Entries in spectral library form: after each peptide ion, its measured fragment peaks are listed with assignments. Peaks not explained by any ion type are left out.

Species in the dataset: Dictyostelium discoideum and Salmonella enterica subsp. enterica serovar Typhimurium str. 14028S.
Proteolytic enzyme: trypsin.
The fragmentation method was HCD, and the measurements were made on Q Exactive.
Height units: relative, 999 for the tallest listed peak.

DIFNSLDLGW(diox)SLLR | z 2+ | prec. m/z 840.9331
120.081	747	immonium F
175.119	278	y1+
201.123	999	a2+
202.081	74	int NS
229.117	591	b2+
262.117	369	int FN
271.176	30	y2-NH3+
288.202	116	y2+
331.136	69	int FNS-H2O
349.149	157	int FNS
376.184	118	b3+
401.283	45	y3+
430.190	55	int NSLD
488.317	526	y4+
490.224	39	b4+
559.248	63	b5-H2O+
560.232	129	b5-NH3+
577.257	163	b5+
688.368	43	y5-H2O+
706.385	125	y5+
745.391	143	y6-H2O+
763.407	665	y6+
858.488	38	y7-H2O+
876.493	450	y7+
973.496	73	y8-H2O+
991.515	693	y8+
1087.577	36	y9-NH3+
1104.604	279	y9+
1191.637	396	y10+
1288.638	55	y11-NH3+
1435.709	39	y12-NH3+
1452.740	58	y12+
Reliability: probable, 90%